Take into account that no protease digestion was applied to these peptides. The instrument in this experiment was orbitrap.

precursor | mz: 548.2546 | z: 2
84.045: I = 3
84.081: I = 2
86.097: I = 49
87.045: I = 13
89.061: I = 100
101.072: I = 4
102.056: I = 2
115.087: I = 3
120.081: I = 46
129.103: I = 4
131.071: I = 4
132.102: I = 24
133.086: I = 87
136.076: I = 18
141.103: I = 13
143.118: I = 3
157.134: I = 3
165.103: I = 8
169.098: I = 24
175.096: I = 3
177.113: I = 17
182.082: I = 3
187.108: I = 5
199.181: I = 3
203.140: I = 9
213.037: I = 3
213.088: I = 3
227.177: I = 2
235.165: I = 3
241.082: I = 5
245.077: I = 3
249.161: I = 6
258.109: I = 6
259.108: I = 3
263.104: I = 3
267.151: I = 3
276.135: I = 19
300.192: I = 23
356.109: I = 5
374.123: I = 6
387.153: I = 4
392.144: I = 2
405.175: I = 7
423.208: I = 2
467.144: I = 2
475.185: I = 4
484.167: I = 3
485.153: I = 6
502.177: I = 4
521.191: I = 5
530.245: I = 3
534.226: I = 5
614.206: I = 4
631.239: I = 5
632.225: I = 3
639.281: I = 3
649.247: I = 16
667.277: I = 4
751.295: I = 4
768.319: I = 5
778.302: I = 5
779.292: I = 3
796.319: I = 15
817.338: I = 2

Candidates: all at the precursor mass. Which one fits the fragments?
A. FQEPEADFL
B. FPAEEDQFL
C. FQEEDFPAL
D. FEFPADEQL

C - FQEEDFPAL. Number of matched b and y ions: 4 for A, 2 for B, 8 for C and 1 for D.

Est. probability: 0.99
Identified fragments:
- Imm-E-H2O, 84.045
- Imm-L/I, 86.097
- Imm-Q, 101.072
- Imm-E, 102.056
- Imm-F, 120.081
- y1, 132.102
- y2, 203.140
- b2-NH3, 259.108
- b2, 276.135
- y3, 300.192
- internal EED-H2O, 356.109
- internal EED, 374.123
- internal QEE, 387.153
- internal EDF, 392.144
- b3, 405.175
- internal QEED, 502.177
- internal EEDF, 521.191
- b4, 534.226
- b5-H2O, 631.239
- b5-NH3, 632.225
- b5, 649.247
- a6, 768.319
- b6-H2O, 778.302
- b6-NH3, 779.292
- b6, 796.319